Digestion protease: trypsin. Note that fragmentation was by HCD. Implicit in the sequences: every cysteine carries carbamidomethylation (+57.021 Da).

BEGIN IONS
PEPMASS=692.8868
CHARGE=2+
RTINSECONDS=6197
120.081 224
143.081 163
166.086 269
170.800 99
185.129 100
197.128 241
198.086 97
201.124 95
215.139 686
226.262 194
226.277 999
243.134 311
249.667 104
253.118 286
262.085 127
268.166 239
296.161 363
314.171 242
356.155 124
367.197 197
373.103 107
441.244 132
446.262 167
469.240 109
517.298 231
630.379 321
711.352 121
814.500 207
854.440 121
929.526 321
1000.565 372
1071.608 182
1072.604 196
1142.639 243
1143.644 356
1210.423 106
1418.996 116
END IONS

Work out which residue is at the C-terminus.
It is lysine (K).

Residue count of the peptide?
Its length is 14 residues.

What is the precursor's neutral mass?
A neutral mass of 1383.759 Da follows from (m/z − 1.00728) × 2.

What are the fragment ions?
446.262 [y4]; 517.298 [y5]; 630.379 [y6]; 814.500 [y8]; 929.526 [y9]; 1000.565 [y10]; 1071.608 [y11]; 1142.639 [y12]; 243.134 [b2]; 314.171 [b3]; 201.124 [y2-NH3]; 296.161 [b3-H2O]; 367.197 [b4-H2O]; 215.139 [a2]; 143.081 [internal AA]; 185.129 [internal LA]; 1072.604 [y11 isotope]

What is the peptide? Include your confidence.
1) ELAAADALLADIAK	0.99